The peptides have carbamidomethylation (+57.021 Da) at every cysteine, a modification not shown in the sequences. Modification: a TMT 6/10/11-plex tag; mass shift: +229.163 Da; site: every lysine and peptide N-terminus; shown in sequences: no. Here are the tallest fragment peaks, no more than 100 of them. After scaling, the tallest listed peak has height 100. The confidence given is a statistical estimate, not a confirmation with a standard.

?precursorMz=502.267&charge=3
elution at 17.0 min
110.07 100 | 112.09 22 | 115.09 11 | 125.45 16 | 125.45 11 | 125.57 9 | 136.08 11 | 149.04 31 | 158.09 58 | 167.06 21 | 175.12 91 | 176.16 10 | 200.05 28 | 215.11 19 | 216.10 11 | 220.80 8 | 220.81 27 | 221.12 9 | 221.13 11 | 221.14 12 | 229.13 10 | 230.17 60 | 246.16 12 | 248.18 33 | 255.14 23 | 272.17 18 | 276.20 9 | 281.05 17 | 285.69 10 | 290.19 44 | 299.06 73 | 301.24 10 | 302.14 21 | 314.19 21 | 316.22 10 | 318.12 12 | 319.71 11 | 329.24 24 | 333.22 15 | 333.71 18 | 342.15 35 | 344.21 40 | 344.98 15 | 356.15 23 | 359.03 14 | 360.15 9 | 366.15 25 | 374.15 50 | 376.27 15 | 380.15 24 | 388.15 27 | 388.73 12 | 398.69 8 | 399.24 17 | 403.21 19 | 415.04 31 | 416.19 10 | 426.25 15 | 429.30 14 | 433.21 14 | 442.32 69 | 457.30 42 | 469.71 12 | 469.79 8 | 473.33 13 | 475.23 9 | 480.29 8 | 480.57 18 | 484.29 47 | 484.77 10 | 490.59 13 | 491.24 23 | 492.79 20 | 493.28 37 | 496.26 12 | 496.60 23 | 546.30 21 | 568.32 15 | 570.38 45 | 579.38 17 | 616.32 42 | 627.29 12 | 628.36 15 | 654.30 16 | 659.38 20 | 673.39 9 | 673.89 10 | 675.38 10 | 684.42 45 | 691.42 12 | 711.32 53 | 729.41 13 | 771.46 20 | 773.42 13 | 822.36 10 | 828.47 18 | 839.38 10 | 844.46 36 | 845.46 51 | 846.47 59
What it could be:
  VLHSQGYGVCR - 0.99
PTMs: only the fixed ones; Theoretical neutral mass: 1503.7819 Da; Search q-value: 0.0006; Specificity: one end was not made by the enzyme; Residues whose order the peaks leave open: G8-C10
Fragment matches:
- y1, 175.12
- y4, 491.24
- y5, 654.30
- y6, 711.32
- y7, 839.38
- b1, 329.24
- b2, 442.32
- b3, 579.38
- b3++, 290.19
- b4++, 333.71
- b6++, 426.25
- y1-NH3, 158.09
- y2-NH3, 318.12
- y7-NH3, 822.36
- b5-H2O++, 388.73
- a1, 301.24
- p-H2O+++, 496.26
- immonium H, 110.07
- immonium R-NH3, 112.09
- immonium Y, 136.08
- whole tag, 230.17

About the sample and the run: The biological source of the sample is Oceanidesulfovibrio marinus. Recorded for this sample: run type: fraction series; strain: CS1; material: cells. The digestion used trypsin. The mass spectrometer used was Q Exactive Plus, with HCD as the fragmentation method.